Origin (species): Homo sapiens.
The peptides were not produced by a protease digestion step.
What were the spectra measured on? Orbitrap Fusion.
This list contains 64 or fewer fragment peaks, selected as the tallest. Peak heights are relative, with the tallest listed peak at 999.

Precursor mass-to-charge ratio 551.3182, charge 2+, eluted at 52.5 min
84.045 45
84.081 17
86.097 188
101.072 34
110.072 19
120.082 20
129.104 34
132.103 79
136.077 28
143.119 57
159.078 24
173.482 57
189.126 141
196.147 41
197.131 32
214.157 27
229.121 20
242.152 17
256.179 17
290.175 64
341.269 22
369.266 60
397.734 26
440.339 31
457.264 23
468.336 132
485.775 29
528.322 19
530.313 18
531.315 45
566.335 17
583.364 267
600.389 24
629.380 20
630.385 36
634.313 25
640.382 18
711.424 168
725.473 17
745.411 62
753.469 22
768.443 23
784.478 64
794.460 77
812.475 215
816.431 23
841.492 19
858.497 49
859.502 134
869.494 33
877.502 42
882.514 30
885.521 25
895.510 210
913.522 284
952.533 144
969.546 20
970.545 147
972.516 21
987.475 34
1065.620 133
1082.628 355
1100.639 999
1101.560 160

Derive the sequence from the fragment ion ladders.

The precursor sits at m/z 551.3182 with charge 2+, so the neutral mass is 1100.622 Da.

In the y series, reading runs from the C-terminus and begins at water plus a proton (19.018):
y1 132.103: +113.085 = L/I
y2 189.126: +57.023 = G
y3 290.175: +101.049 = T
y? 634.313: +344.138 = an open gap
From the last y ion up to MH+: 467.32 = an open gap

Start at 1.007 (a proton) and follow the b series from the N-terminus:
b2 256.179: +255.172 = a gap (could be R + V, in either order)
b3 369.266: +113.087 = L/I
b4 468.336: +99.070 = V
b5 583.364: +115.028 = D
b6 711.424: +128.060 = Q
b7 812.475: +101.051 = T
b8 913.522: +101.047 = T
b9 970.545: +57.023 = G
How far from the last b ion to MH+ minus water? 113.07 = L/I

Result: {255.172}LVDQTTGL, incomplete where a mass is shown. Any L could be I.

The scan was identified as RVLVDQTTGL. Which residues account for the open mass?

RV weighs 255.170, for the gap of 255.172.
Whole peptide: calculated 1100.619 Da, measured 1100.622.

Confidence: 99%
Fragment matches:
132.10	y1
189.13	y2
290.18	y3
634.31	y6
256.18	b2
369.27	b3
468.34	b4
583.36	b5
711.42	b6
812.48	b7
913.52	b8
457.26	b8++
970.55	b9
485.78	b9++
566.34	b5-NH3
794.46	b7-H2O
397.73	b7-H2O++
895.51	b8-H2O
952.53	b9-H2O
341.27	a3
440.34	a4
784.48	a7
885.52	a8
159.08	internal-TG
84.05	Q-NH3 immonium
86.10	L/I immonium
101.07	Q immonium